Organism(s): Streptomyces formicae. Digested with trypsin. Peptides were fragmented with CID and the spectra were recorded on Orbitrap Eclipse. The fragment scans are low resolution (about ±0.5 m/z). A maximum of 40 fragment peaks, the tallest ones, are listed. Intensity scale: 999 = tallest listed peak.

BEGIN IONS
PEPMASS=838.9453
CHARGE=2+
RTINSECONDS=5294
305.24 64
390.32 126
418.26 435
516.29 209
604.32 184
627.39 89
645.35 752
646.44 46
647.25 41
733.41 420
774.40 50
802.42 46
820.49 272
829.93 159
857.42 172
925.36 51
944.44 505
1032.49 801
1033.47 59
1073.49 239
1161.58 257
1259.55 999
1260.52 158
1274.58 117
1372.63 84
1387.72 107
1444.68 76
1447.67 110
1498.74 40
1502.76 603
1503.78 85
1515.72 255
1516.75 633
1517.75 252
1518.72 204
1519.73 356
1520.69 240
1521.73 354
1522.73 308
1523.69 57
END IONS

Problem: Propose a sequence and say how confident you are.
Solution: {"(+304.21)-LWESPDELLDR": 0.99}

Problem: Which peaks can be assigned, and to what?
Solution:
m/z 390.32: a1
m/z 418.26: b1
m/z 516.29: y4
m/z 604.32: b2
m/z 627.39: y5-H2O
m/z 645.35: y5
m/z 646.44: y5 isotope
m/z 733.41: b3
m/z 802.42: b4-H2O
m/z 820.49: b4
m/z 829.93: prec-H2O(2+)
m/z 857.42: y7
m/z 944.44: y8
m/z 1032.49: b6
m/z 1033.47: b6 isotope
m/z 1073.49: y9
m/z 1161.58: b7
m/z 1259.55: y10
m/z 1260.52: y10 isotope
m/z 1274.58: b8
m/z 1387.72: b9
m/z 1502.76: b10
m/z 1503.78: b10 isotope

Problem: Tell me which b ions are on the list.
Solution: b1, b2, b3, b4, b6, b7, b8, b9 and b10.